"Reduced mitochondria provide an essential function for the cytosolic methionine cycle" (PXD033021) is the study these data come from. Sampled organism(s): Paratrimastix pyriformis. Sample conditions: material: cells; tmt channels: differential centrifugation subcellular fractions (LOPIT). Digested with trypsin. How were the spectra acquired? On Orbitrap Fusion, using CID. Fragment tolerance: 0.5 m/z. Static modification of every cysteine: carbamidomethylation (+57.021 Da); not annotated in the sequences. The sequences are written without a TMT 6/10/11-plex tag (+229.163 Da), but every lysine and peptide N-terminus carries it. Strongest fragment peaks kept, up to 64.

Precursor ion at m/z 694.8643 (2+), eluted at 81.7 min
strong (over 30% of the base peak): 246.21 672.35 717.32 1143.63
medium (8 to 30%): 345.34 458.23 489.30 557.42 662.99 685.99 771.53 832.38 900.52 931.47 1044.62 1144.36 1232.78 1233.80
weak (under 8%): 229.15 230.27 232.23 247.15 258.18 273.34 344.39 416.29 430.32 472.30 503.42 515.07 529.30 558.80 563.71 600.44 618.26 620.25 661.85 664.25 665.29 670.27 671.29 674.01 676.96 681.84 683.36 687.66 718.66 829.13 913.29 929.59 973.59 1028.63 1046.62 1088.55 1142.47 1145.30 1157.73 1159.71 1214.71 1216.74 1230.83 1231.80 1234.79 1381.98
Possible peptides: {"DLVDVEQDAR": "99%"}
Mods: only the fixed ones
Formula: C55[13C]4H98N15[15N]O22
Calculated mass: 1387.7146 Da
Intensity explained: 73%
Source protein: DNA replication licensing factor MCM2 (PAPYR_1114, A0ABQ8UVI4)
Position in protein: 1452-1461
Taxon: Paratrimastix pyriformis
Precursor neutral mass: 1387.714 Da
Assigned peaks:
mz,ion
246.21,y2
489.30,y4
618.26,y5
717.32,y6
832.38,y7
931.47,y8
1044.62,y9
345.34,b1
458.23,b2
557.42,b3
672.35,b4
771.53,b5
900.52,b6
1028.63,b7
1143.63,b8
1214.71,b9
229.15,y2-NH3
472.30,y4-NH3
600.44,y5-H2O
430.32,a2
685.99,precursor-H2O^2